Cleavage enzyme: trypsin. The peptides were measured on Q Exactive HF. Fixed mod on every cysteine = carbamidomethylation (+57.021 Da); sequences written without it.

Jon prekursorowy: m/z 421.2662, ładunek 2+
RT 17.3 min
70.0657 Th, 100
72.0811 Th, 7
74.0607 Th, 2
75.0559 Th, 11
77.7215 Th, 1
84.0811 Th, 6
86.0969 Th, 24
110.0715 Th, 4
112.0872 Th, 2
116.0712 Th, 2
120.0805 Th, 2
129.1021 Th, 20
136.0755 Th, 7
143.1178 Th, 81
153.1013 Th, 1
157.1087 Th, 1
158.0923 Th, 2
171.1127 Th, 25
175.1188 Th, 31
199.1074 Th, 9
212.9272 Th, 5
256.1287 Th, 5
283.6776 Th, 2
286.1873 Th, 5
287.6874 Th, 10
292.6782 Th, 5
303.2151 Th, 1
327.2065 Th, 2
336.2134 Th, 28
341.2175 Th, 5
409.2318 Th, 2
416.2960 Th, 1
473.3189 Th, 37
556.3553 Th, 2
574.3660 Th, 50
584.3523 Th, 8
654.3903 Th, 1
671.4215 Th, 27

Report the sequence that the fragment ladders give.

Precursor: m/z 421.2662; charge: 2+; neutral mass: 840.518 Da.

y ladder (C-terminus first), start = water + proton (19.018):
y1 175.1188: +156.1010 = R
y2 303.2151: +128.0963 = K
y3 416.2960: +113.0809 = L/I
y4 473.3189: +57.0229 = G
y5 574.3660: +101.0471 = T
y6 671.4215: +97.0555 = P
Remainder from the last y ion to MH+: 170.10 = a gap, perhaps A + V, or G + L/I

Partial sequence: <gap 170.10>PTGLKR. Each L may be isoleucine.

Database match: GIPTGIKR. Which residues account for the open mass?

170.10 Da is GI, whose residues add up to 170.106.
Peptide mass: 840.518 Da (calculated).

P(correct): 99%
Peak identities: 70.0657 -> imm. P, 74.0607 -> imm. T, 84.0811 -> imm. K-NH3, 86.0969 -> imm. L/I, 112.0872 -> imm. R-NH3, 143.1178 -> a2, 153.1013 -> b2-H2O, 157.1087 -> y1-H2O, 158.0923 -> y1-NH3, 171.1127 -> b2, 175.1188 -> y1, 199.1074 -> internal PT, 256.1287 -> internal PTG, 286.1873 -> y2-NH3, 287.6874 -> y5++, 303.2151 -> y2, 327.2065 -> y6-H2O++, 336.2134 -> y6++, 416.2960 -> y3, 473.3189 -> y4, 556.3553 -> y5-H2O, 574.3660 -> y5, 654.3903 -> y6-NH3, 671.4215 -> y6